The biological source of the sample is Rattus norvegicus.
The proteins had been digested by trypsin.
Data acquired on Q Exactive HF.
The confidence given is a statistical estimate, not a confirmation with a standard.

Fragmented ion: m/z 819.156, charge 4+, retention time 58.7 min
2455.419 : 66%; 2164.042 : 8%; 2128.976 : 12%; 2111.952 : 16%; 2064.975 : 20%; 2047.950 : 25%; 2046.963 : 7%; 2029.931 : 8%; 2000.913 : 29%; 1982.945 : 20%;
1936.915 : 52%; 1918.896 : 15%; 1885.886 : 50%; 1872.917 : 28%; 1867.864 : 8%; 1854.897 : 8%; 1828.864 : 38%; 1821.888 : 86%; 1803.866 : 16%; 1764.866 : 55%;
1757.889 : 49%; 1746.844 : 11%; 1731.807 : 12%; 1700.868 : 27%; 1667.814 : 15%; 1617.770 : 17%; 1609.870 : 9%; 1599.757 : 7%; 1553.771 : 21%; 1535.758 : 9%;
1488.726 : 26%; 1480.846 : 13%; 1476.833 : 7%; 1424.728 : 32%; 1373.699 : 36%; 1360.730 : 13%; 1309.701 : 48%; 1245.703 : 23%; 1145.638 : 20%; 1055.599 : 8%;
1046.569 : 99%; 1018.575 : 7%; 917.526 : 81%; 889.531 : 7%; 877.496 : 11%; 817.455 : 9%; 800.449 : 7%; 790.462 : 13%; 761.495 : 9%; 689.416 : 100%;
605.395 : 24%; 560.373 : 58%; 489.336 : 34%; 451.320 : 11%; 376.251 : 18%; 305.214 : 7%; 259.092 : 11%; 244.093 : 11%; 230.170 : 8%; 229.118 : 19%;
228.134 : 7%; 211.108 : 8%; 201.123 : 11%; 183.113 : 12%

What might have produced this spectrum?
[TMTpro]-ALAEEVEVQDGPNEDGNM[Oxidation]FM[Oxidation]RPGK[TMTpro] (prob. 0.99)

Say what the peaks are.
* 451.32 = y1 +K[TMTpro]
* 605.40 = y3 +PG
* 761.50 = y4 +R
* 1055.60 = y6 +FM[Oxidation]
* 1373.70 = y9 +GNM[Oxidation]
* 1488.73 = y10 +D
* 1617.77 = y11 +E
* 1731.81 = y12 +N
* 1828.86 = y13 +P
* 1885.89 = y14 +G
* 2000.91 = y15 +D
* 2128.98 = y16 +Q
* 376.25 = b1 +[TMTpro]-A
* 489.34 = b2 +L
* 560.37 = b3 +A
* 689.42 = b4 +E
* 917.53 = b6 +EV
* 1046.57 = b7 +E
* 1145.64 = b8 +V
* 1309.70 = y9-CH4SO
* 1424.73 = y10-CH4SO
* 1553.77 = y11-CH4SO
* 1599.76 = y11-H2O
* 1667.81 = y12-CH4SO
* 1764.87 = y13-CH4SO
* 1821.89 = y14-CH4SO
* 1867.86 = y14-H2O
* 1936.92 = y15-CH4SO
* 2064.98 = y16-CH4SO
* 2111.95 = y16-NH3
* 2164.04 = y17-CH4SO
* 800.45 = b5-H2O
* 889.53 = a6
* 1018.58 = a7
* 201.12 = int. EV-CO
* 211.11 = int. EV-H2O
* 228.13 = int. VQ
* 229.12 = int. EV
* 244.09 = int. QD
* 259.09 = int. EE
* 305.21 = intact tag

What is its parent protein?
Cytochrome c-1 (Cyc1, D3ZFQ8), residues 148 to 171.

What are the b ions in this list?
b1, b2, b3, b4, b6, b7 and b8.